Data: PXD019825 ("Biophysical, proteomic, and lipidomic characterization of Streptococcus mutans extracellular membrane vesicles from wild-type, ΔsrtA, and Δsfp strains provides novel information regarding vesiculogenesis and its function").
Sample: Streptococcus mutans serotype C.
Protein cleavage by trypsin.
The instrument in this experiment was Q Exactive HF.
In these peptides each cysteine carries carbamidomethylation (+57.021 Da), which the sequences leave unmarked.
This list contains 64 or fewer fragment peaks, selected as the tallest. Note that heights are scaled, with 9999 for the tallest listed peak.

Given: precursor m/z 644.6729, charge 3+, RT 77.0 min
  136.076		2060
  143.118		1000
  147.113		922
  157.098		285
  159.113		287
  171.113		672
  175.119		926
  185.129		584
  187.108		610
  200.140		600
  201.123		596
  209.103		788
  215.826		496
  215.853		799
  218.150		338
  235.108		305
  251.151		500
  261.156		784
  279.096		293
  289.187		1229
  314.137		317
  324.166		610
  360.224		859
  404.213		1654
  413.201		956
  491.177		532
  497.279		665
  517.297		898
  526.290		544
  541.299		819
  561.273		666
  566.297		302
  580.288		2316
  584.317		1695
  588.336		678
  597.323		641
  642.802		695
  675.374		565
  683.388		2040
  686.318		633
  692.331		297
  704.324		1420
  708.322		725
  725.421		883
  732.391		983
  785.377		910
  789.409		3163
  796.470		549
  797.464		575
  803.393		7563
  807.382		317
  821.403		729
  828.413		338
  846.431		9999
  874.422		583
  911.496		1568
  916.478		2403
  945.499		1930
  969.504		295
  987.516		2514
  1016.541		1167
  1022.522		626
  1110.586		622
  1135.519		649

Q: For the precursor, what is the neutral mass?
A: With 1.00728 as the proton mass, (m/z − 1.00728) × 3 = 1930.997 Da.

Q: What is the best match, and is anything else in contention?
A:
1) DFKPDTVIAVGGGSALDAAK (0.99)

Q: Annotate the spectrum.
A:
AV-CO internal	143.118
y1	147.113
VG internal	157.098
AV internal	171.113
IA internal	185.129
y2-H2O	200.140
y2-NH3	201.123
y2	218.150
a2	235.108
y3	289.187
PDT internal	314.137
y4	404.213
PDTV internal	413.201
y5	517.297
PDTVI internal	526.290
y6	588.336
PDTVIA internal	597.323
b6-H2O	686.318
b6	704.324
y8	732.391
b7-H2O	785.377
y9	789.409
b7	803.393
y10-H2O	828.413
y10	846.431
b8	916.478
y11	945.499
b9-H2O	969.504
b9	987.516
y12	1016.541

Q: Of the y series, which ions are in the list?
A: y1, y2, y3, y4, y5, y6, y8, y9, y10, y11 and y12.

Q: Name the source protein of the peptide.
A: Aldehyde-alcohol dehydrogenase (adhE, A0AAX1K2M4), residues 545 to 564.

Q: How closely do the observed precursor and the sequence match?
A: Referenced to the computed m/z of 644.6739, the error is -1.6 ppm.

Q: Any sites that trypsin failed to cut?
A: The peptide contains none.